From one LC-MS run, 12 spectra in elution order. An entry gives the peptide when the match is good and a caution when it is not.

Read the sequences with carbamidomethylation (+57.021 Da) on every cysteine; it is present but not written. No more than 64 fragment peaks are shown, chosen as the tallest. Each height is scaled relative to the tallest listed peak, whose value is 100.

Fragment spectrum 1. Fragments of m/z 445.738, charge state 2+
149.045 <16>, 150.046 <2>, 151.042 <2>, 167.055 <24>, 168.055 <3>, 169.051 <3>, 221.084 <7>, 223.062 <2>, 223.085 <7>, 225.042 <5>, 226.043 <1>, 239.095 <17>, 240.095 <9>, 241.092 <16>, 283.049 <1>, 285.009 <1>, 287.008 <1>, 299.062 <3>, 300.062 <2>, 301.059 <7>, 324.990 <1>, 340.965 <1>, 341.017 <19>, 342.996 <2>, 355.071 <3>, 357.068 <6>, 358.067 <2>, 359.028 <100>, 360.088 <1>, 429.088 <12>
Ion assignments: -
Best candidate: unidentified

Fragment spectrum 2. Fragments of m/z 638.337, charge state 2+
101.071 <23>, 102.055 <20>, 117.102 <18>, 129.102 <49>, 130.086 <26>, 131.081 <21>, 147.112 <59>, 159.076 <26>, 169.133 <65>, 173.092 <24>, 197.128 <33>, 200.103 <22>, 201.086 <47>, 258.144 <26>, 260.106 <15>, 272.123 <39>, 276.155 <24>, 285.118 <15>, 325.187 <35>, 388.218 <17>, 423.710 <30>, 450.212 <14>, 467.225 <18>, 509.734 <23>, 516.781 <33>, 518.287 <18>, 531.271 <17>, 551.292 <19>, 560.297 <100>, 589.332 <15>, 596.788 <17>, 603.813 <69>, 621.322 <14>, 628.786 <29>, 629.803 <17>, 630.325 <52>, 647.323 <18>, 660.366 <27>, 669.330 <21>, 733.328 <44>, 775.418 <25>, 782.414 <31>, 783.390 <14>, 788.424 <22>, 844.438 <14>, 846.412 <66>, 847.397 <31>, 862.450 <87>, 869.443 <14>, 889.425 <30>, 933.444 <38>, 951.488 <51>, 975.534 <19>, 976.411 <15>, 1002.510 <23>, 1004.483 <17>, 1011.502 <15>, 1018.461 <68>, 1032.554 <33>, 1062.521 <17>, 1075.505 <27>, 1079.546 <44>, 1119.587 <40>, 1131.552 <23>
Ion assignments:
147.112 y1 +K
276.155 y2 +E
647.323 y5 +EEL
775.418 y6 +K
862.450 y7 +S
975.534 y8 +L
129.102 y1-H2O
130.086 y1-NH3
258.144 y2-H2O
844.438 y7-H2O
102.055 imm(E)
Best candidate: NWLSKEELEK
Confidence in the match: 90%
Alternative assignments: none close
Modifications: none

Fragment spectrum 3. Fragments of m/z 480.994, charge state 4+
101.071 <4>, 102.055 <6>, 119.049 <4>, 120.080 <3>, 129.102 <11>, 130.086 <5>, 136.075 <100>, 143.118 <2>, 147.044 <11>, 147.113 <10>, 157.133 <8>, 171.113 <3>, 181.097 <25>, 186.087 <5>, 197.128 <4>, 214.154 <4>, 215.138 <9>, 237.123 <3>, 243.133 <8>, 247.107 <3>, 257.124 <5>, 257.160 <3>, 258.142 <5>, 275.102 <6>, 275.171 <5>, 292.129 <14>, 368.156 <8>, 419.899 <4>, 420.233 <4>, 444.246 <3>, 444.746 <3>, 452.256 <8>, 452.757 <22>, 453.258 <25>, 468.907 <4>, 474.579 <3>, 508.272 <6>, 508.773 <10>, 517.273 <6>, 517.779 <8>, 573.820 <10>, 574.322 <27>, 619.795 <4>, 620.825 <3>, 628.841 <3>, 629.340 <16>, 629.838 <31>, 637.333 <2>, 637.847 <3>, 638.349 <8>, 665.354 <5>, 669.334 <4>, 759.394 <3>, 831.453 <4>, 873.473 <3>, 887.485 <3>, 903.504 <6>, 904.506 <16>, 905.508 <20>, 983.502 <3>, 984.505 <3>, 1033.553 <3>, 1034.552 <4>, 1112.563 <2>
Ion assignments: -
Best candidate: unknown

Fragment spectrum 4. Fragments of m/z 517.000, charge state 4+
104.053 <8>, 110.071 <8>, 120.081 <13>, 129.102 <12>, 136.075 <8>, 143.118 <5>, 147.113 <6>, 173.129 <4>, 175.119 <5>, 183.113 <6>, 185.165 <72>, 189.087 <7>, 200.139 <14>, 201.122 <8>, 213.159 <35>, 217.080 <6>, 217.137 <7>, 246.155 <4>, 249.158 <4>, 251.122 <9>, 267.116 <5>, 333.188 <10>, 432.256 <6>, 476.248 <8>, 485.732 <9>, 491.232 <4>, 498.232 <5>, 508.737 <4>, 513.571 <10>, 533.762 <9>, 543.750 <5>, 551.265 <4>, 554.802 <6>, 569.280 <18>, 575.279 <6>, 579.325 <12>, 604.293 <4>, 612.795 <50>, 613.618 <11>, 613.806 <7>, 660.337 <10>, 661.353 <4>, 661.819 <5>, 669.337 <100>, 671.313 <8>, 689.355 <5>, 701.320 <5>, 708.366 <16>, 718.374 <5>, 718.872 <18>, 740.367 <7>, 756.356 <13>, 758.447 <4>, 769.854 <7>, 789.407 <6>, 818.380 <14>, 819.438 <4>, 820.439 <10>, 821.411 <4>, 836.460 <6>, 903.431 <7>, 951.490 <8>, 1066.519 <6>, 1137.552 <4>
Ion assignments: -
Best candidate: no peptide assigned
Several fragments fit a peptide of similar m/z: LVLSADDKEFVGTR, charge 3, m/z 517.28; its peaks: y1 175.119, b2 213.159, y3 333.188, y4 432.256, y5 579.325, y6 708.366, y7 836.460, y8 951.490, y9 1066.519, y10 1137.552

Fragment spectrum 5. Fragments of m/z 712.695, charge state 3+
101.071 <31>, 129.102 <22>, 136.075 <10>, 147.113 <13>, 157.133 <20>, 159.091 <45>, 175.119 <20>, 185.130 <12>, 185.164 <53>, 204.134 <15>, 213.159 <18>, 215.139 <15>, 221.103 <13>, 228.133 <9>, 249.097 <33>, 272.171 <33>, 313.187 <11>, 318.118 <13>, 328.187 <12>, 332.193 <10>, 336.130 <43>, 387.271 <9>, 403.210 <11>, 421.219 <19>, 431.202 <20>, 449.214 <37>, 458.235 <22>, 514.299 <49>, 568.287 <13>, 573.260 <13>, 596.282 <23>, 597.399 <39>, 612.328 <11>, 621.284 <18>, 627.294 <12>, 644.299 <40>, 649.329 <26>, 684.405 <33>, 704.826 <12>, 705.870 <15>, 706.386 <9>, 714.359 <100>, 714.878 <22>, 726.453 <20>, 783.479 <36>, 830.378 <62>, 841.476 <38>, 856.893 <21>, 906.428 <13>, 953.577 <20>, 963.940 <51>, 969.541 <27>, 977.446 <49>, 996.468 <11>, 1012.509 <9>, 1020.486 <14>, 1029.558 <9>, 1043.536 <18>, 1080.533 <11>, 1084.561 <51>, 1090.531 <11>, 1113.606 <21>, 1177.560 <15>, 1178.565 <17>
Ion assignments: -
Best candidate: not identified
Several fragments fit a peptide of similar m/z: ALQCGIVGLPNVGK, charge 2, m/z 713.39; its peaks: y1 147.113, b2 185.130, y2 204.134, b3 313.187, y5 514.299, y7 684.405, y10 953.577, y11 1113.606

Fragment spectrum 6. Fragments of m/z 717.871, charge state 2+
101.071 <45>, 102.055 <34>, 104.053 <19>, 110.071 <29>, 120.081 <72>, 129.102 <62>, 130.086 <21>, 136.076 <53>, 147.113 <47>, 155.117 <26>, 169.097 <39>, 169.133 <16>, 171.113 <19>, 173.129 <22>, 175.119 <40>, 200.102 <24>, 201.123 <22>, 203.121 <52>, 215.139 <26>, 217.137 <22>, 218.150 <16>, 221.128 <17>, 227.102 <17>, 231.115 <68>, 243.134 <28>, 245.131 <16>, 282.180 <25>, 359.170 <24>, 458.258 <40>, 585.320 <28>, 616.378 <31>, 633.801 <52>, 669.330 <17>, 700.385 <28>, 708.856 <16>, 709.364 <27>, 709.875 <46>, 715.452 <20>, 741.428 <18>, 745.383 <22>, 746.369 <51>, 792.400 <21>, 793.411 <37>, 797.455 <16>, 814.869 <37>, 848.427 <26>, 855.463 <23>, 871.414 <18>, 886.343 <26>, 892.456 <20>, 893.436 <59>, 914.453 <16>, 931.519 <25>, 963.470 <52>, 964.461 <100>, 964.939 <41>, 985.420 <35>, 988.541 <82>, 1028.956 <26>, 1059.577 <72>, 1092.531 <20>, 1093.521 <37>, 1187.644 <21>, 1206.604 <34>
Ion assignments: -
Best candidate: no confident match

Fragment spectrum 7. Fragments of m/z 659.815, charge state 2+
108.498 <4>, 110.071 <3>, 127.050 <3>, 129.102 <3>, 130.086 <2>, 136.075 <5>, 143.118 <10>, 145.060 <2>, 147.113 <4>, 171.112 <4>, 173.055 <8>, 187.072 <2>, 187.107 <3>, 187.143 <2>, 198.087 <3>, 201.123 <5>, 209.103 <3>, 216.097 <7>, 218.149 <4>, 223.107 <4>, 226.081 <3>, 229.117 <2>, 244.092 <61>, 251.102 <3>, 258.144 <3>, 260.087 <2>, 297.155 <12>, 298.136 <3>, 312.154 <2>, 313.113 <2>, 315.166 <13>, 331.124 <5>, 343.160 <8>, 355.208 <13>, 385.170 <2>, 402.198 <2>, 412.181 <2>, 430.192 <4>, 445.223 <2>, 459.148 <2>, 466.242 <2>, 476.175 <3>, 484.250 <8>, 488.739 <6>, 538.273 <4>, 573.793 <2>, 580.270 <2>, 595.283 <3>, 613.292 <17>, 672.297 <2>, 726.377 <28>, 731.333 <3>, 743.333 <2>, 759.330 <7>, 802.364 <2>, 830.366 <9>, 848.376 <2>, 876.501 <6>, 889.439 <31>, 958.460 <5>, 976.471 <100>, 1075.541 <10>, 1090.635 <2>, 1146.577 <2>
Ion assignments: -
Best candidate: not identified

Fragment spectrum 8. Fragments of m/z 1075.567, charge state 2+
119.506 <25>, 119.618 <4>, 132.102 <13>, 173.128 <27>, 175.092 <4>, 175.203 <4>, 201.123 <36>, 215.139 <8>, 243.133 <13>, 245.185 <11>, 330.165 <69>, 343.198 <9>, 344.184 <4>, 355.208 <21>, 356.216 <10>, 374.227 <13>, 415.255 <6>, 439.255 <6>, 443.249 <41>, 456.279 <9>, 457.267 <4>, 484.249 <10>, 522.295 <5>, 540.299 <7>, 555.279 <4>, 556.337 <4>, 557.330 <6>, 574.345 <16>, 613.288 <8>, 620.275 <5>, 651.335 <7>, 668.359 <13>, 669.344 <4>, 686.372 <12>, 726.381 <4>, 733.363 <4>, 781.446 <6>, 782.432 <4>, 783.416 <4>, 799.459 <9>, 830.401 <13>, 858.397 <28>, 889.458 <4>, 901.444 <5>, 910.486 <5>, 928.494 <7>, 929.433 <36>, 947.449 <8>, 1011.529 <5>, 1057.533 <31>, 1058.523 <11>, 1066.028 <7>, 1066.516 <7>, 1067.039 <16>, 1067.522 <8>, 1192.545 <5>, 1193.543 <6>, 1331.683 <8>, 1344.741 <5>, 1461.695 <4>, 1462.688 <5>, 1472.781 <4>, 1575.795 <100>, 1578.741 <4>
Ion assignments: -
Best candidate: unassigned

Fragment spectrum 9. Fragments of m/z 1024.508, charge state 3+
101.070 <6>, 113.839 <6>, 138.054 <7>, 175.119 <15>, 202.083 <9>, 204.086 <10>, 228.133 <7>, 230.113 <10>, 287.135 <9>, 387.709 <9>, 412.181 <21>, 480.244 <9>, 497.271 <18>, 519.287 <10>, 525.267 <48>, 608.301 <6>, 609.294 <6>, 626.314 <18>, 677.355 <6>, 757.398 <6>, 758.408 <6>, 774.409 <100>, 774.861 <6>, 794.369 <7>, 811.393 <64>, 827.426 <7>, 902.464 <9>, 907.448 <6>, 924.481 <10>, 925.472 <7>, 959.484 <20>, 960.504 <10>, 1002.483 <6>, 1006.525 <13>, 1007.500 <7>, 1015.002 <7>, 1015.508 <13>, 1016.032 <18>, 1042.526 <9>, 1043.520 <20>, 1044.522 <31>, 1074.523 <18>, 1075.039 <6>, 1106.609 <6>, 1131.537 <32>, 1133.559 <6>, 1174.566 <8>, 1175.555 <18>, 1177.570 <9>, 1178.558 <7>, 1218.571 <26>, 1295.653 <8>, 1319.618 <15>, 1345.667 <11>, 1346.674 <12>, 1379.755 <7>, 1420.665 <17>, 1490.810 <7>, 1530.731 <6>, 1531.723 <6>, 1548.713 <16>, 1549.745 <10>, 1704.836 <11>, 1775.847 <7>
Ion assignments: -
Best candidate: unidentified

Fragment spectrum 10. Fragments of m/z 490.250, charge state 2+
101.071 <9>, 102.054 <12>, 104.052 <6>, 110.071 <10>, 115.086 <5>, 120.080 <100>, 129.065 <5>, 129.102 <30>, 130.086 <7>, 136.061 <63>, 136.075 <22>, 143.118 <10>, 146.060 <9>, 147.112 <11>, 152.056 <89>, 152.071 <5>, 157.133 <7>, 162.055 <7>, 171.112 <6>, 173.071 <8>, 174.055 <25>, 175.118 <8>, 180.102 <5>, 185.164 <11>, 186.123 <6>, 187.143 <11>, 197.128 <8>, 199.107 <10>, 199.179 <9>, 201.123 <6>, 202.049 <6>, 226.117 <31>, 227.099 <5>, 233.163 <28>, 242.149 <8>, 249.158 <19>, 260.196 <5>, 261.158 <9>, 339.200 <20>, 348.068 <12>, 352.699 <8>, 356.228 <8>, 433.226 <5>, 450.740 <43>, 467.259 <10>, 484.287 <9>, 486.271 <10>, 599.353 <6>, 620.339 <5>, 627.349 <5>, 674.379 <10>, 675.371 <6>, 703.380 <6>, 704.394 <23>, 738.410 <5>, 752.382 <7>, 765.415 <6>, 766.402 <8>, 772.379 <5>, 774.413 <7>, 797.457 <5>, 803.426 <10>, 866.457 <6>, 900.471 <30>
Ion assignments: -
Best candidate: no peptide assigned

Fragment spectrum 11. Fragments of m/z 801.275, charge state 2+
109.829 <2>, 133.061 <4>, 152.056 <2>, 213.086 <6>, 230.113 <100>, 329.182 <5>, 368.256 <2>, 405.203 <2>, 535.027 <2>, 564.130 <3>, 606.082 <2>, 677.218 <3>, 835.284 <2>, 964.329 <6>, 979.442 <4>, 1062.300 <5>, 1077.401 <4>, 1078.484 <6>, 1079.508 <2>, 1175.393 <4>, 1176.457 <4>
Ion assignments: -
Best candidate: no confident match

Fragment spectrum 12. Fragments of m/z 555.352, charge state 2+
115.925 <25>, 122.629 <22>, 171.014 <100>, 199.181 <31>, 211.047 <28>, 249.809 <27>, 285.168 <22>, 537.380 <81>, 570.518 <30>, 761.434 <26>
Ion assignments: -
Best candidate: not identified

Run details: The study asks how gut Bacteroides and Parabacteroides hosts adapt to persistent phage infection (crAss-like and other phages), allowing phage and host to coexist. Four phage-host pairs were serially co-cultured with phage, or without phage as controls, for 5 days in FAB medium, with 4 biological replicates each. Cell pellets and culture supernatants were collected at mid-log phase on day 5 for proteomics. Protease for the digest: trypsin. The fragmentation method was HCD, and the measurements were made on Orbitrap Exploris 480.